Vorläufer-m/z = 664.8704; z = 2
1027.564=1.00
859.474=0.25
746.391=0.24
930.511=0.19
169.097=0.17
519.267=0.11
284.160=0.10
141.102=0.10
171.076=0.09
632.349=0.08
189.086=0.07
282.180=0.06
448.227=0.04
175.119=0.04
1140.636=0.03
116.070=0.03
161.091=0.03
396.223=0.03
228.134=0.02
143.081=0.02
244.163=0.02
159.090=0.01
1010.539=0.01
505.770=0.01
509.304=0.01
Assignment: STLPALNLASWR, 0.99
Molecular formula: C60H97N17O17 | Calculated monoisotopic mass: 1327.7248 Da | Explained intensity: 96% | Backbone bonds with an ion: 9 of 11 | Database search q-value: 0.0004 | From protein: Myeloperoxidase (MPO, P05164) | Location: 731-742 | Taxon: Homo sapiens | Order not fixed by the main ion series: S1-T2, S10-W11
Labelled peaks: internal PA-CO (141.102); W immonium (159.090); a2 (161.091); internal PA (169.097); b2-H2O (171.076); y1 (175.119); b2 (189.086); internal LN (228.134); internal LPA (282.180); b3-H2O (284.160); internal PALN (396.223); y3 (448.227); y9-NH3(2+) (505.770); internal PALNL (509.304); y4 (519.267); y5 (632.349); y6 (746.391); y7 (859.474); y8 (930.511); y9-NH3 (1010.539); y9 (1027.564)

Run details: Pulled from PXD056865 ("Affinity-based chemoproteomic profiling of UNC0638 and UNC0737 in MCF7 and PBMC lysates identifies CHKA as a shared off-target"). Sample organism: Homo sapiens. Affinity-based chemoproteomics was used to find protein targets of the G9a/GLP inhibitor UNC0638 and its inactive control UNC0737. A biotinylated UNC0638 analogue on streptavidin beads enriched binders from MCF7 or PBMC lysates pre-incubated with DMSO, UNC0638 or UNC0737 as competitors. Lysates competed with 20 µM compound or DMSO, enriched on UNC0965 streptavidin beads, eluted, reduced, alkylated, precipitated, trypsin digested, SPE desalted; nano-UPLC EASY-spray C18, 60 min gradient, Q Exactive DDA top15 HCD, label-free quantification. Conditions of this sample: strain: peripheral blood mononuclear cells; material: whole cell lysate; extract: affinity pull-down on immobilised UNC0965 (biotinylated UNC0638). Protease for the digest: trypsin. Mass spectrometer used: Q Exactive. Fragment peaks have been charge-reduced to 1+ wherever their charge could be determined.